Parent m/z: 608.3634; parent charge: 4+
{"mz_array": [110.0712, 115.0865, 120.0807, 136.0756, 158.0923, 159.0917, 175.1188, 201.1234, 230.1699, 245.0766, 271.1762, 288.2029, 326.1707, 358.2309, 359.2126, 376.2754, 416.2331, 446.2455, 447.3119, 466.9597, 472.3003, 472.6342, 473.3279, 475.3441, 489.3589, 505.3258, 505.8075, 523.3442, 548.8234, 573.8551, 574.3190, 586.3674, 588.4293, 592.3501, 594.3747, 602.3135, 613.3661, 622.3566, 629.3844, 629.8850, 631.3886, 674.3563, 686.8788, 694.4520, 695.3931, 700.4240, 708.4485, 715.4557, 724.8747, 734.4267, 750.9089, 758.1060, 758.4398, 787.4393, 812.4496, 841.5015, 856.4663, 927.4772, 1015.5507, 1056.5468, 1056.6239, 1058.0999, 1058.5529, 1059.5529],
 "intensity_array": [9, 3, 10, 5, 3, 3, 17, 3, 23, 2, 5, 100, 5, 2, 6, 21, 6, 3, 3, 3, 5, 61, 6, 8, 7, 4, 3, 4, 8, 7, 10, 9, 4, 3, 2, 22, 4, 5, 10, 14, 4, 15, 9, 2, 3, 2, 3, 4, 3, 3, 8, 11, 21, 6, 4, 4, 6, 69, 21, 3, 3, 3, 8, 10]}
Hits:
1) [TMT6plex]-SEIDLLDIRHEFK[TMT6plex]K[TMT6plex]	high, 98%
Molecular formula: C102[13C]12H187N24[15N]3O30
Calculated monoisotopic mass: 2429.4251 Da
Mass error: -0.2 ppm
Matched intensity: 29%
Cleavages seen: 7 of 13
Neutral mass: 2429.424 Da
Residues whose order the peaks leave open: S1-E2, I3-D4, L6-D7, I8-R9, E11-K13
Marked peaks: 110.0712 Imm-H; 120.0807 Imm-F; 230.1699 intact tag; 376.2754 y1; 446.2455 b2; 472.6342 y7^3; 505.3258 y4^2; 573.8551 y5^2; 586.3674 y10^3; 674.3563 b4; 708.4485 y7^2; 787.4393 b5; 1015.5507 b7

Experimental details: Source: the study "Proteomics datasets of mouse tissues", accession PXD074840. The sample was obtained from Mus musculus. The sample was digested using trypsin. The instrument in this experiment was Orbitrap Exploris 240; ions were fragmented by HCD.